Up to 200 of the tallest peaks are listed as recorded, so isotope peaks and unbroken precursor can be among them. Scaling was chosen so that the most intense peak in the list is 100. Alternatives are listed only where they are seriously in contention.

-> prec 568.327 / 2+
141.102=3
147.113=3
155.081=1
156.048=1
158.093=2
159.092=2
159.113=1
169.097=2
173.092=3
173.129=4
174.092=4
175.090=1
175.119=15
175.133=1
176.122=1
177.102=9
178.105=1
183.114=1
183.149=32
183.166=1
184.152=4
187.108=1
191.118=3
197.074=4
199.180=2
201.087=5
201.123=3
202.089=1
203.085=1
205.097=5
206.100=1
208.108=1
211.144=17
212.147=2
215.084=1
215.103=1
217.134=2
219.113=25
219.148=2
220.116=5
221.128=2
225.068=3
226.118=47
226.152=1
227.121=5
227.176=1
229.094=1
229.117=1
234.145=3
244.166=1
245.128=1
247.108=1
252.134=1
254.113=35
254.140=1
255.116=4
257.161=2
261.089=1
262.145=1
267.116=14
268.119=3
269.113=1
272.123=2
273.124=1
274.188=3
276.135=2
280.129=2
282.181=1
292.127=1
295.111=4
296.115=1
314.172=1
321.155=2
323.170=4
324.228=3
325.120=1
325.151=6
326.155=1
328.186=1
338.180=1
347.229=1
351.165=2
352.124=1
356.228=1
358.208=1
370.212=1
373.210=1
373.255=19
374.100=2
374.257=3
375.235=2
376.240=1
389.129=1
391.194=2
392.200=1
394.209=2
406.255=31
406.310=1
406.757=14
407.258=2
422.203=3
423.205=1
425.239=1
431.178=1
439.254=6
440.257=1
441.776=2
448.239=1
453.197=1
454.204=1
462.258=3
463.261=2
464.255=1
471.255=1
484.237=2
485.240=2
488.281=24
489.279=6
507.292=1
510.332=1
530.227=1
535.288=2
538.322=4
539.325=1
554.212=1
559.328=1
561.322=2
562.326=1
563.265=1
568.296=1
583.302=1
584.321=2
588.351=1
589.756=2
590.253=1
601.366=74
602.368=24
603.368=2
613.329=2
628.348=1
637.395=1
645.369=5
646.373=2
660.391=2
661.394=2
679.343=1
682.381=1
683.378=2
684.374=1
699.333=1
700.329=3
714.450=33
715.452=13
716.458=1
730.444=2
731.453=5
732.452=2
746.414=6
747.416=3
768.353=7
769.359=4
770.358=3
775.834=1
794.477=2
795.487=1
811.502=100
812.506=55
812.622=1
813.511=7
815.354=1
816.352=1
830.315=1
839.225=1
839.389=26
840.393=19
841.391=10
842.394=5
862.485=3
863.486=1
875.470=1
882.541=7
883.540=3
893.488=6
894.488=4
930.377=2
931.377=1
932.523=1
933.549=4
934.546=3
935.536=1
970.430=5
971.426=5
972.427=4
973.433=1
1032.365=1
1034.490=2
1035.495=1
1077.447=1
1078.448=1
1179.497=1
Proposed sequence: N[-17.0265]GVAPIIDVVR
Estimated probability: 70%
Measured neutral mass: 1134.639 Da
Peak identities: {"141.102": "internal-AP-CO", "158.093": "y1-NH3", "169.097": "internal-AP", "175.119": "y1", "176.122": "y1 isotope", "183.149": "internal-PI-CO", "184.152": "internal-PI-CO isotope", "187.108": "internal-DV-CO", "199.180": "internal-II-CO", "201.123": "internal-ID-CO", "211.144": "internal-PI", "212.147": "internal-PI isotope", "215.103": "internal-DV", "226.118": "a3", "227.121": "a3 isotope", "227.176": "internal-II", "229.117": "internal-ID", "254.113": "b3", "255.116": "b3 isotope", "257.161": "y2-NH3", "274.188": "y2", "282.181": "internal-API", "314.172": "internal-DVV", "324.228": "internal-PII", "325.151": "b4", "326.155": "b4 isotope", "328.186": "internal-IDV", "356.228": "y3-NH3", "373.255": "y3", "374.257": "y3 isotope", "394.209": "a5", "406.255": "y7++", "406.757": "y7++ isotope", "407.258": "y7++ 2nd isotope", "422.203": "b5", "423.205": "b5 isotope", "439.254": "internal-PIID", "440.257": "internal-PIID isotope", "441.776": "y8++", "471.255": "y4-NH3", "488.281": "y4", "507.292": "a6", "535.288": "b6", "538.322": "internal-PIIDV", "539.325": "internal-PIIDV isotope", "601.366": "y5", "602.368": "y5 isotope", "603.368": "y5 2nd isotope", "637.395": "internal-PIIDVV", "714.450": "y6", "715.452": "y6 isotope", "716.458": "y6 2nd isotope", "794.477": "y7-NH3", "795.487": "y7-NH3 isotope", "811.502": "y7", "812.506": "y7 isotope", "813.511": "y7 2nd isotope", "882.541": "y8", "883.540": "y8 isotope"}

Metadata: Sample from Rattus norvegicus. Experimental condition: material: beta cell line (insulinoma cells); extract: anti-FLAG co-immunoprecipitate, on-bead tryptic digest. Protease: trypsin. Fragmentation by HCD; spectra measured on Q Exactive.